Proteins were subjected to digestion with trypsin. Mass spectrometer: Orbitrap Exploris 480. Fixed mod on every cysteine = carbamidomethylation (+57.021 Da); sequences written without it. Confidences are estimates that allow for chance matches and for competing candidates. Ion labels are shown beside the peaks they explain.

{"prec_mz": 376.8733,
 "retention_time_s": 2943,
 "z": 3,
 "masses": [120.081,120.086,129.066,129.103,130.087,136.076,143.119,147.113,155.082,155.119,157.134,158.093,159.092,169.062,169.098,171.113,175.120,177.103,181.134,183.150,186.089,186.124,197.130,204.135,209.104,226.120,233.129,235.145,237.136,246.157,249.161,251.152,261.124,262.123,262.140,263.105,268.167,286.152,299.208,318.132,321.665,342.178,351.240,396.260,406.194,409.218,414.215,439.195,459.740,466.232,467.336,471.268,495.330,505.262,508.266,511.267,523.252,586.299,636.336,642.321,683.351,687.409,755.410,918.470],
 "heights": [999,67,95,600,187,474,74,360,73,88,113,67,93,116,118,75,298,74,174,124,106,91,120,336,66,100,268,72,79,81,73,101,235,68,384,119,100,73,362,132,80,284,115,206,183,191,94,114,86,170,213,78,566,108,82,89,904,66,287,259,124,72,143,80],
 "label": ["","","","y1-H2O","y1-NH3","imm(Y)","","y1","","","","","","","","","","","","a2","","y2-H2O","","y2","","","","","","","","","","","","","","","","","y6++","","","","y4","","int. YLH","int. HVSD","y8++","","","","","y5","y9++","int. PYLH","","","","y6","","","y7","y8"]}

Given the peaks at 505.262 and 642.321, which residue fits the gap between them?
Peak-to-peak difference 137.059; matches histidine (H), residue mass 137.059.

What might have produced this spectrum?
* LPYLHVSDGK | 99%
Likely also present: KVAPVLGGFDK, charge 3, m/z 377.56; its peaks: y2 262.140, b3 299.208, b4 396.260, y4 466.232, b5 495.330, y5 523.252, y6 636.336